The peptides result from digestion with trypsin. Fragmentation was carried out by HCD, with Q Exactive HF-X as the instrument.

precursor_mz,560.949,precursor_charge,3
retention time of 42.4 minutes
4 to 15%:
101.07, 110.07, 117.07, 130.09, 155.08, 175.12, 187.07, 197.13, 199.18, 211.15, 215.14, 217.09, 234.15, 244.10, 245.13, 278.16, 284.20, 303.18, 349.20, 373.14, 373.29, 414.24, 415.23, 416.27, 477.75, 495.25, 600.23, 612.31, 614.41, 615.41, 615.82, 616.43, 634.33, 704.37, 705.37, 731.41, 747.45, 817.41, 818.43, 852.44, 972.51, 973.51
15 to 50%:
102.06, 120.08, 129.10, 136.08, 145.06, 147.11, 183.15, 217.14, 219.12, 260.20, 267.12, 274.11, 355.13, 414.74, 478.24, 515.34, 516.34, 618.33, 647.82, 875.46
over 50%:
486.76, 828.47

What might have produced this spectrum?
SGEIAAYHFAGVPM(ox)SK
Probability: 99%
Other possibilities: none

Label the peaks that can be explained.
Imm-E	102.06
Imm-H	110.07
a2	117.07
Imm-F	120.08
y1-H2O	129.10
y1-NH3	130.09
Imm-Y	136.08
b2	145.06
y1	147.11
y2	234.15
b3	274.11
y4-CH4SO	414.24
y4	478.24
y9²⁺	495.25
y11²⁺	612.31
y12-CH4SO²⁺	615.82
y6	634.33
y12²⁺	647.82
y13²⁺	704.37
y7	705.37
y8	852.44
Another precursor seems to contribute: FPGSENDIIK (2+, m/z 560.29): b2 245.13, y2 260.20, y3 373.29, y7 818.43, y8 875.46, y9 972.51